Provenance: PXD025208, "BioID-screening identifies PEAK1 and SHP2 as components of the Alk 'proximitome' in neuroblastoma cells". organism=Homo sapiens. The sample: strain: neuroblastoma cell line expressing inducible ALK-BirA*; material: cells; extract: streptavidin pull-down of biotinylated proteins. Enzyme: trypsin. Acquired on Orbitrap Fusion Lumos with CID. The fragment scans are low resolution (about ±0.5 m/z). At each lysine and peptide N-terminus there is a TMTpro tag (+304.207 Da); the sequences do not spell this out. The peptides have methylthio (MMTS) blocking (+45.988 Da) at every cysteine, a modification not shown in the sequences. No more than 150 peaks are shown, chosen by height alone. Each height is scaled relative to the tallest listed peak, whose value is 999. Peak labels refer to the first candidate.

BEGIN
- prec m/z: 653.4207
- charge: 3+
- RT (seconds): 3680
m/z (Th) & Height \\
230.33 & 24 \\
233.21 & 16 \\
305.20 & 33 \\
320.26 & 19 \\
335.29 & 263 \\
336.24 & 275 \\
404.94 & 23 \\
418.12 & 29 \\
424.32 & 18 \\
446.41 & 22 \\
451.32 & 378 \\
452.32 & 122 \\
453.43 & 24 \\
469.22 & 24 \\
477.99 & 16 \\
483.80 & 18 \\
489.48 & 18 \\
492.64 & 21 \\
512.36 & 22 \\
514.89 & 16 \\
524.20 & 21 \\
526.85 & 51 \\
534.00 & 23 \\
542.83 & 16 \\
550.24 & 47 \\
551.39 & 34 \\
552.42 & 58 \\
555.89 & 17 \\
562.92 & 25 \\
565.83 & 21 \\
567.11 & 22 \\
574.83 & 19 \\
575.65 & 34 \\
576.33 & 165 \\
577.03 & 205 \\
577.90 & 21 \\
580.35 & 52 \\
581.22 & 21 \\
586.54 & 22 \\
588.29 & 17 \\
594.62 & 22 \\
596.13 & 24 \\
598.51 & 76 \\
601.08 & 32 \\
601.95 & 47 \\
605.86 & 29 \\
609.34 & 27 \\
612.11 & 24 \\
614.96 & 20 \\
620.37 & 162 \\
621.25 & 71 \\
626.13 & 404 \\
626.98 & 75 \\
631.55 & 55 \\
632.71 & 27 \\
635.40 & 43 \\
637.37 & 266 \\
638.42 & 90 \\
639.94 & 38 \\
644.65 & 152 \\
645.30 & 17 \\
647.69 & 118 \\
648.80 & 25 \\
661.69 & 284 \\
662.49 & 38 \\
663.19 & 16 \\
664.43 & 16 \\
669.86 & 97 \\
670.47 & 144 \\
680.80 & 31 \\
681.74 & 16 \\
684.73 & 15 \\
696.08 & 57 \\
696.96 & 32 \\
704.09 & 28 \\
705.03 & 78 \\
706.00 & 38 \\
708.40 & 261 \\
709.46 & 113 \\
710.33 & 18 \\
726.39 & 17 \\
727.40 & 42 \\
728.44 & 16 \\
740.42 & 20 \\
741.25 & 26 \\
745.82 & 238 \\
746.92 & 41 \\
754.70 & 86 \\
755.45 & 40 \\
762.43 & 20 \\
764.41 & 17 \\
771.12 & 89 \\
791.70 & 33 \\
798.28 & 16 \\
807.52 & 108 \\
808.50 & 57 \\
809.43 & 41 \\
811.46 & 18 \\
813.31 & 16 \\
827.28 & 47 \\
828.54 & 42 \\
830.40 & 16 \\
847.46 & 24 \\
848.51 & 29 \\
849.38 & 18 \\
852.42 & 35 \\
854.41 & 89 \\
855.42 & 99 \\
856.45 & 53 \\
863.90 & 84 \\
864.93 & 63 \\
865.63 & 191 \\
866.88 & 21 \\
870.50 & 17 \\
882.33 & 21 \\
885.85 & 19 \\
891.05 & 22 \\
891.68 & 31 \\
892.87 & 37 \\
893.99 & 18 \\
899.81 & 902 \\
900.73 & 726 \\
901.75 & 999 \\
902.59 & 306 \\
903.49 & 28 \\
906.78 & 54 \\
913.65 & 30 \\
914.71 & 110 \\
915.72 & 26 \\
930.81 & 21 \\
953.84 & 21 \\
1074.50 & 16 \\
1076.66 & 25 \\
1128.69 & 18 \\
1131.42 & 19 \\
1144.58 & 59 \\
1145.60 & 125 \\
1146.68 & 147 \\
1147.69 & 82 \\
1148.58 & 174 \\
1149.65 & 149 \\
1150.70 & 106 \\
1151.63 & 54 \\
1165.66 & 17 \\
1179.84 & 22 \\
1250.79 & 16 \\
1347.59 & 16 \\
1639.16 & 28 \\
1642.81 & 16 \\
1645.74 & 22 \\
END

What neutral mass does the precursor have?
It is 1957.240 Da, since (m/z − 1.00728) × 3 gives that value.

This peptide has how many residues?
The peptide has 10 residues.

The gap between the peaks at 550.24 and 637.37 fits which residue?
For a gap of 87.13, the match is serine (S), with residue mass 87.03.

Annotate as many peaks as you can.
451.32 y1
550.24 y2
637.37 y3
708.40 y4
807.52 y5
669.86 y7++
727.40 y8++
771.12 y9++
620.37 b3
576.33 b5++
626.13 b6++
661.69 b7++
705.03 b8++
754.70 b9++
745.82 b9-H2O++ or b9-NH3++
647.69 precursor-H2O+++
452.32 y1 isotope
621.25 b3 isotope
638.42 y3 isotope
709.46 y4 isotope
808.50 y5 isotope

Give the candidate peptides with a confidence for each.
LSDKVVASVK - 99%